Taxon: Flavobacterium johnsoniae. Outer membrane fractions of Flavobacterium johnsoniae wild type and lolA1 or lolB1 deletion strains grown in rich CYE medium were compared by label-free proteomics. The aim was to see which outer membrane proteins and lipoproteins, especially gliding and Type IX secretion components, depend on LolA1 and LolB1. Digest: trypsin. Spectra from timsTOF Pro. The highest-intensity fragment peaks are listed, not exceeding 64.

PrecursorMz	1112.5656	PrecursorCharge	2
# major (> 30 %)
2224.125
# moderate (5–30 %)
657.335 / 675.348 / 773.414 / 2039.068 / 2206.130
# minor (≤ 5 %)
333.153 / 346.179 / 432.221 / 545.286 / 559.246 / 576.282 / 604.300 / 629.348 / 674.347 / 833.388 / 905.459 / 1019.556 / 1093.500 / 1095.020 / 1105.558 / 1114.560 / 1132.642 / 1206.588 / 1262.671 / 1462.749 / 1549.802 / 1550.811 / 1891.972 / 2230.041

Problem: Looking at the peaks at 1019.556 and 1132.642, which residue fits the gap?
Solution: That is a gap of 113.086, so it matches leucine or isoleucine (L/I) (residue mass 113.084).

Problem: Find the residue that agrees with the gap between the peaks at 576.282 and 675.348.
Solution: The distance between the peaks is 99.066, which fits the residue mass of valine (V), 99.068.

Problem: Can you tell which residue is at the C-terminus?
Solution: K, that is, lysine.

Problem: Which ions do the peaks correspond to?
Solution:
m/z 674.35: y6
m/z 773.41: y7 +V
m/z 1019.56: y9 +FV
m/z 1132.64: y10 +I
m/z 1462.75: y13 +SNE
m/z 1549.80: y14 +S
m/z 1891.97: y18
m/z 2039.07: y19 +F
m/z 333.15: b3 +NAF
m/z 432.22: b4 +V
m/z 576.28: b6 +GS
m/z 675.35: b7 +V
m/z 1550.81: b15
m/z 559.25: b6-NH3
m/z 657.34: b7-H2O
m/z 2224.13: precursor

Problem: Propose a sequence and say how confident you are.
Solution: NAFVGSVSSNEIFVVENNVAK (confidence 0.99)

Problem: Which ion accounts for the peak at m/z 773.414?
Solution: m/z 773.414 = y7; the last 7 residues (VENNVAK), charge 1+.

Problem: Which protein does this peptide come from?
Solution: RND family efflux transporter, MFP subunit (SAMN05444388_101683, A0A1M5H362), residues 291 to 311.

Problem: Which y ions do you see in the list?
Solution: y6, y7, y9, y10, y13, y14, y18 and y19.